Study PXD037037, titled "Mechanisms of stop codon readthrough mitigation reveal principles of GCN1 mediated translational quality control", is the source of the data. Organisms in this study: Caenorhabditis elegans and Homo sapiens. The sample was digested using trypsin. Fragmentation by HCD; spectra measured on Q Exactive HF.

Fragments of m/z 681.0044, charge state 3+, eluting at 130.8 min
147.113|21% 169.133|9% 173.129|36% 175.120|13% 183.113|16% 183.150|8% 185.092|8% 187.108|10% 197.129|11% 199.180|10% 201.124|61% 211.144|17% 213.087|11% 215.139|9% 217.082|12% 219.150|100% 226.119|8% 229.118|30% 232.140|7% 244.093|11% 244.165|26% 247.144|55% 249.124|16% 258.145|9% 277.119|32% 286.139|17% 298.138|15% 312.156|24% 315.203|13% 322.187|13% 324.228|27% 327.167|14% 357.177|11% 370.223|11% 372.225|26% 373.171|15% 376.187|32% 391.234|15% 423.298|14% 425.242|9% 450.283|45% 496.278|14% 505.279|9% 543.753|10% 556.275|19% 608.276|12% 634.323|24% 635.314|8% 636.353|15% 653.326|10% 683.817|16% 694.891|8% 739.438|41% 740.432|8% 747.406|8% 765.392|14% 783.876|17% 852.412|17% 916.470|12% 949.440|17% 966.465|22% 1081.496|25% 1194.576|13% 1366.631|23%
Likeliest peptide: VFEVSLGDLN[+0.9840]NSEADFRK
Probability correct: 98%
Bond coverage: 11 of 17 | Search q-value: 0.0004 | Source protein: Small ribosomal subunit protein eS1 (rps-3A, P48154) | Residues: 64-81 | Observed mass: 2039.991 Da | Residues whose order the peaks leave open: V1-F2, S5-L6, G7-D8, N11-S12, A14-D15, F16-R17
Peak labels: 147.11: y1; 450.28: y3; 636.35: y5; 765.39: y6; 966.47: y8; 1081.50: y9; 1194.58: y10; 1366.63: y12; 683.82: y12 2+; 783.88: y14 2+; 247.14: b2; 376.19: b3; 949.44: y8-NH3; 219.15: a2; 258.15: int. SLG; 286.14: int. LGD; 373.17: int. SLGD